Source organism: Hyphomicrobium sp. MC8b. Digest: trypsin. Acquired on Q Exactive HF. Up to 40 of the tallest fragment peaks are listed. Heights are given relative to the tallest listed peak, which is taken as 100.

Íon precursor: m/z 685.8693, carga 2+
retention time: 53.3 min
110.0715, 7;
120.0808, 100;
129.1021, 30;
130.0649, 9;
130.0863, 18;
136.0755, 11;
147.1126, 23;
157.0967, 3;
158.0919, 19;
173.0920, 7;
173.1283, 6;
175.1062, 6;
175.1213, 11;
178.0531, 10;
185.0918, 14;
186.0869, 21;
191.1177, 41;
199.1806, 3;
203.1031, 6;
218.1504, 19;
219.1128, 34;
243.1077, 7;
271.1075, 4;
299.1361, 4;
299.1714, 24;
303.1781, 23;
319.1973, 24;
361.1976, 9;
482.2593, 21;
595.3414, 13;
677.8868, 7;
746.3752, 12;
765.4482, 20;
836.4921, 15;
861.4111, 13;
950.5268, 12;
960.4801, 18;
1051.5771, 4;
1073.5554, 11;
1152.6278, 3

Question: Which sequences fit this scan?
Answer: FATTNAGLLYTAK (confidence 0.99)

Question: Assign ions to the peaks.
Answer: 120.0808 (immonium F); 191.1177 (a2); 219.1128 (b2); 129.1021 (y1-H2O); 319.1973 (y3); 147.1126 (y1); 482.2593 (y4); 765.4482 (y7); 218.1504 (y2); 130.0863 (y1-NH3); 836.4921 (y8); 185.0918 (internal-TT-H2O); 595.3414 (y5); 950.5268 (y9); 136.0755 (immonium Y); 243.1077 (internal-NAG); 173.0920 (internal-AT); 175.1062 (internal-TT-CO); 203.1031 (internal-TT); 1051.5771 (y10); 1152.6278 (y11)
Looks chimeric with: NALLVDSIQDQR (2+), giving 186.0869 (b2); 299.1714 (b3); 303.1781 (y2); 746.3752 (y6); 861.4111 (y7); 960.4801 (y8); 1073.5554 (y9)